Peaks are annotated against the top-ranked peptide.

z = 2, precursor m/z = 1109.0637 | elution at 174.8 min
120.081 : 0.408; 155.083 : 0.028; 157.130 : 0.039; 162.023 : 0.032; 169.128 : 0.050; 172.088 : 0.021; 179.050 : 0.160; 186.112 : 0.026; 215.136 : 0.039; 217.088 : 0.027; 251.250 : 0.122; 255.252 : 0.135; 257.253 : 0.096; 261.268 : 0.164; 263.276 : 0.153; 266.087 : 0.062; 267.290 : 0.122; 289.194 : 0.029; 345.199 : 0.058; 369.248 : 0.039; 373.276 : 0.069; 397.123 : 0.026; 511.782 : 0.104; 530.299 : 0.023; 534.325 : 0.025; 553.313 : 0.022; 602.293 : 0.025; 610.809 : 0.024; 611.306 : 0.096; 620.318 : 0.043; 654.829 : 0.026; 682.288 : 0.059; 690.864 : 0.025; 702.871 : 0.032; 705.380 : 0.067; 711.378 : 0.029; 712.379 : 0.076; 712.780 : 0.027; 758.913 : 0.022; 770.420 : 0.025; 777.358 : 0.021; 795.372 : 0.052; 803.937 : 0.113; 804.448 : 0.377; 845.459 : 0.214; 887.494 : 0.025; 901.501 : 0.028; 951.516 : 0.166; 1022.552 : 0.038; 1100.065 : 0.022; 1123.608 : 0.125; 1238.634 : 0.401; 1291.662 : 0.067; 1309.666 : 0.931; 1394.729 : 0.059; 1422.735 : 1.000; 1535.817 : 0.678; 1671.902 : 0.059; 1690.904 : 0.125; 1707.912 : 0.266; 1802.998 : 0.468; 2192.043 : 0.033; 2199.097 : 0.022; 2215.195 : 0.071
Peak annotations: {"y1 +C[+57.0215]": 179.05, "y3 +MS": 397.12, "y6 +ATL": 682.29, "y7 +L": 795.37, "b2 +[+304.2071]-TQ": 534.33, "b4 +GN": 705.38, "b5 +V": 804.45, "b6 +F": 951.52, "b7 +A": 1022.55, "b8 +T": 1123.61, "b9 +D": 1238.63, "b10 +A": 1309.67, "b11 +I": 1422.74, "b12 +L": 1535.82, "b14 +AT": 1707.91, "y7-H2O": 777.36, "b10-H2O": 1291.66, "b14-NH3": 1690.90, "b15-H2O": 1803.00, "precursor-H2O++": 1100.07, "int TL": 215.14, "int AILA": 369.25, "Imm-F": 120.08}
Sequences that fit: {"[+304.2071]-TQGNVFATDAILATLMSC[+57.0215]": "99%"}
Calculated mass: 2216.1142 Da; Mass error: -0.6 ppm; Intensity explained: 69%; Bonds covered: 13 of 17; From protein: Eukaryotic translation initiation factor 3 subunit D (Eif3d, A0A061IEG5); Specificity: one end was not made by the enzyme

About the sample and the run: Sample organism: Cricetulus griseus. The sample: run type: fraction series; strain: CHO-K1 GS; material: cells; extract: tryptic peptides, high pH reversed-phase fraction; fraction: fraction 4. Proteolysis: trypsin. The instrument was timsTOF Pro.